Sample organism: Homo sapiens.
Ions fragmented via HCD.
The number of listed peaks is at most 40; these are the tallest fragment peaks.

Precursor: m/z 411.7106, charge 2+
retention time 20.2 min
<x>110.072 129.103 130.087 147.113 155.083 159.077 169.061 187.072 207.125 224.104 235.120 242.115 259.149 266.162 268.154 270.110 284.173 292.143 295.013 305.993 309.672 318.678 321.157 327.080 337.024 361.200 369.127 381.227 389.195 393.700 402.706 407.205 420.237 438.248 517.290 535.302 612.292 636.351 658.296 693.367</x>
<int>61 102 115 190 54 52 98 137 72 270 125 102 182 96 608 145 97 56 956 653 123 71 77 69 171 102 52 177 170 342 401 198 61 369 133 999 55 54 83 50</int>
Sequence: EGTPGPHK
ID confidence: 99%
Mods: none
Chemical formula: C35H55N11O12
Calculated monoisotopic mass: 821.4032 Da
Mass error: +4.2 ppm
Explained intensity: 58%
Organism: Homo sapiens
Order taken from the database: none
Fragment assignments:
* 147.11 = y1+
* 284.17 = y2+
* 381.23 = y3+
* 438.25 = y4+
* 535.30 = y5+
* 268.15 = y5++
* 636.35 = y6+
* 318.68 = y6++
* 693.37 = y7+
* 187.07 = b2+
* 129.10 = y1-H2O+
* 130.09 = y1-NH3+
* 266.16 = y2-H2O+
* 420.24 = y4-H2O+
* 309.67 = y6-H2O++
* 169.06 = b2-H2O+
* 270.11 = b3-H2O+
* 658.30 = b7-H2O+
* 159.08 = a2+
* 402.71 = precursor-H2O++
* 155.08 = internal PG
* 207.13 = internal PH-CO
* 235.12 = internal PH
* 292.14 = internal GPH
* 389.20 = internal PGPH
* 110.07 = H immonium